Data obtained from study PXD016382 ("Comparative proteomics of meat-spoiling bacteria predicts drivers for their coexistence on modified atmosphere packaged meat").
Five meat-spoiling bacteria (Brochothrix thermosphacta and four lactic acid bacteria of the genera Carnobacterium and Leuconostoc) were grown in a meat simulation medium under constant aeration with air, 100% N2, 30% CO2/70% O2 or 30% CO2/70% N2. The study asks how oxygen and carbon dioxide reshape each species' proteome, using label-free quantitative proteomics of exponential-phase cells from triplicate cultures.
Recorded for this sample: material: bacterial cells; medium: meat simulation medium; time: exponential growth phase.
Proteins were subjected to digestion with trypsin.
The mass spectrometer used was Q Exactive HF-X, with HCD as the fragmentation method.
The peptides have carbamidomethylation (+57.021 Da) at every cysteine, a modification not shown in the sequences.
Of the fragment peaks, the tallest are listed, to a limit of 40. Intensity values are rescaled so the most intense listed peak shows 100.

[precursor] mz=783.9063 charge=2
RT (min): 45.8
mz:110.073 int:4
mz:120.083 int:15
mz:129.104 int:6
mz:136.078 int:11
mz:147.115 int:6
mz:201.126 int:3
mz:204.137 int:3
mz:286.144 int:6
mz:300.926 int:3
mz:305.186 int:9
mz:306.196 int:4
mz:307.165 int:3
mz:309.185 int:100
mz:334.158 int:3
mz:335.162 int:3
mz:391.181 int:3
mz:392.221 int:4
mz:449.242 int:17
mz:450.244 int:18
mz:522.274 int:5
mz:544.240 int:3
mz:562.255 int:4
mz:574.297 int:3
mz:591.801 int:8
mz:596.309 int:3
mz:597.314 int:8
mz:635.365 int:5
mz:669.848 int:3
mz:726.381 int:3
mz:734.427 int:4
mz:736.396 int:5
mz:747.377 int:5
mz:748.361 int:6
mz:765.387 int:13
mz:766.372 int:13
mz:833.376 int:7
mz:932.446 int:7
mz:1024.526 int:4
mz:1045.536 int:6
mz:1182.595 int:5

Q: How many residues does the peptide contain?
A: Peptide length = 14 residues.

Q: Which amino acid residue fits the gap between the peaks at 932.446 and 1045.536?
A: Difference 113.090, in line with leucine or isoleucine (L/I) (residue mass 113.084).

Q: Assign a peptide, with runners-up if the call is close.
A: DIGVHLVGSDYTYK
Estimated probability: 99%

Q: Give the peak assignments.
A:
147.115 → y1
574.297 → y4
833.376 → y7
932.446 → y8
1045.536 → y9
1182.595 → y10
591.801 → y10²⁺
669.848 → y12²⁺
726.381 → y13²⁺
286.144 → b3
522.274 → b5
635.365 → b6
734.427 → b7
129.104 → y1-H2O
201.126 → a2
110.073 → imm(H)
136.078 → imm(Y)